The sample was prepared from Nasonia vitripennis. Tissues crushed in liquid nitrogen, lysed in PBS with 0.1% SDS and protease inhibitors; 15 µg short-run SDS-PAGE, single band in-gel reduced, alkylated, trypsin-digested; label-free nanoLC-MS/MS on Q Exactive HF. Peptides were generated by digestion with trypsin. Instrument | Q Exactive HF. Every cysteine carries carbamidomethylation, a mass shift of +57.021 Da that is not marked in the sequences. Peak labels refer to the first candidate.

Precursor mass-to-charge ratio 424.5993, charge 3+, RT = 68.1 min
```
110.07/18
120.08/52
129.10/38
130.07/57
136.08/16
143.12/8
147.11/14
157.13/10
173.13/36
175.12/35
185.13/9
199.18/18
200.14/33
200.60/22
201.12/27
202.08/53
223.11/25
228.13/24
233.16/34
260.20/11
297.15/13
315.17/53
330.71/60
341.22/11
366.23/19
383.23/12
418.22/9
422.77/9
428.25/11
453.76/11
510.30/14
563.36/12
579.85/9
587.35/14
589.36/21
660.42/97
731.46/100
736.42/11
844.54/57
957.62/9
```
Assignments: 120.08 is imm F, 157.13 is internal IA-CO, 173.13 is a2+, 175.12 is y1+, 185.13 is internal IA, 200.14 is y3-NH3++, 201.12 is b2+, 202.08 is internal SN, 228.13 is internal NL, 297.15 is b3-H2O+, 315.17 is b3+, 330.71 is y5++, 341.22 is internal NLI, 366.23 is y6++, 422.77 is y7++, 428.25 is b4+, 563.36 is y4+, 579.85 is y10++, 660.42 is y5+, 731.46 is y6+, 844.54 is y7+, 957.62 is y8+
Rank 1: ISNLIAPFLKR (99%)
Modified residues: none
Theoretical neutral mass: 1270.7761 Da
Share of listed intensity explained: 68%
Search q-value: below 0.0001
Measured neutral mass: 1270.776 Da
Order taken from the database: F8-K10